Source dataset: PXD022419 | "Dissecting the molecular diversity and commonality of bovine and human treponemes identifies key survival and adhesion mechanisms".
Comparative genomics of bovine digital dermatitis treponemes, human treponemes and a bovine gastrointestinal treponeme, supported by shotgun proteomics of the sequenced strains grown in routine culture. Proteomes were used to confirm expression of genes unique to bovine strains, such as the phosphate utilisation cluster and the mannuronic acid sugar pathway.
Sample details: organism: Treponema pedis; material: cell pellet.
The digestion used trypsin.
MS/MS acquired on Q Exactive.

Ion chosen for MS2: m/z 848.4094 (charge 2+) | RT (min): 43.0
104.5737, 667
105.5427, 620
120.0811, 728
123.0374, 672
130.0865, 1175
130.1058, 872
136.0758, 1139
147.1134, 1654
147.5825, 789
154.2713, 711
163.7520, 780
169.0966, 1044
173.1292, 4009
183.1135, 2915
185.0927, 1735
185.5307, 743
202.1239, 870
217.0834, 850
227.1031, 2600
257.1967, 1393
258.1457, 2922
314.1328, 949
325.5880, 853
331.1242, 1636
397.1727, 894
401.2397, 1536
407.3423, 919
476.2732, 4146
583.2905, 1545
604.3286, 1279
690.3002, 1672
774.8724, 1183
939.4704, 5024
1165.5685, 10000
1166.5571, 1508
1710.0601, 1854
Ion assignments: 120.0811 [F immonium], 130.0865 [y1-NH3], 147.1134 [y1], 173.1292 [a2], 183.1135 [b2-H2O], 217.0834 [int. TD], 227.1031 [int. PE], 258.1457 [y2-H2O], 314.1328 [int. PES], 331.1242 [int. TDN], 476.2732 [y4], 583.2905 [y10^2+], 604.3286 [y5], 939.4704 [y8], 1165.5685 [y10]
Potential peptides: {"VTTDNPESTFQSLEK": "90%"}
Calculated mass: 1694.7999 Da
Backbone bonds with an ion: 5 of 14
Protein: Chaperone protein ClpB (clpB, S6A8C1)
Observed mass: 1694.804 Da
Order not fixed by the main ion series: V1-N5, P6-E7, S8-F10, S12-E14